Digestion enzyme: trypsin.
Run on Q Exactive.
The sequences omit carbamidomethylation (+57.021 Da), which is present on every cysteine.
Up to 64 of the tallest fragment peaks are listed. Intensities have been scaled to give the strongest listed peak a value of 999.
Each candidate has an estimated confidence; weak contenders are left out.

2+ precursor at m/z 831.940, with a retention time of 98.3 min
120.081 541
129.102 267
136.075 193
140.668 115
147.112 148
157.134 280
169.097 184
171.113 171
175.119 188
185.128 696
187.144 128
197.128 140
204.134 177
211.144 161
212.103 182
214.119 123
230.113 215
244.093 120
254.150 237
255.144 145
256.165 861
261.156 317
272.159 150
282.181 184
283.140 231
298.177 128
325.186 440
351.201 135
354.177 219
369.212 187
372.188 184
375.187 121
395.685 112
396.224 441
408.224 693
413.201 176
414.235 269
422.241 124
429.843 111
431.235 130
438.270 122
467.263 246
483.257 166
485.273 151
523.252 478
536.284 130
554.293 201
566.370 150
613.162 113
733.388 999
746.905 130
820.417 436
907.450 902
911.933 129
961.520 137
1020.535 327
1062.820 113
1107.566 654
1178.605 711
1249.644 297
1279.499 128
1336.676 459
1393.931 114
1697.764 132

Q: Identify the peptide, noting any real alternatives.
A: LAAASAASLSSPLDFGGK
Match probability: 99%

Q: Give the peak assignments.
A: 147.112 -> y1, 204.134 -> y2, 261.156 -> y3, 408.224 -> y4, 523.252 -> y5, 733.388 -> y7, 820.417 -> y8, 907.450 -> y9, 1020.535 -> y10, 1107.566 -> y11, 554.293 -> y11^2, 1178.605 -> y12, 1249.644 -> y13, 1336.676 -> y14, 185.128 -> b2, 256.165 -> b3, 414.235 -> b5, 485.273 -> b6, 129.102 -> y1-H2O, 396.224 -> b5-H2O, 467.263 -> b6-H2O, 157.134 -> a2, 211.144 -> internal PL, 212.103 -> internal AAS-H2O, 214.119 -> internal AAA, 230.113 -> internal AAS, 254.150 -> internal ASL-H2O, 272.159 -> internal ASL, 298.177 -> internal SPL, 375.187 -> internal SLSS, 413.201 -> internal SPLD, 120.081 -> imm F

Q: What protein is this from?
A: Delta(14)-sterol reductase LBR (lbr, A0A8C4FFX6), residues 240 to 257.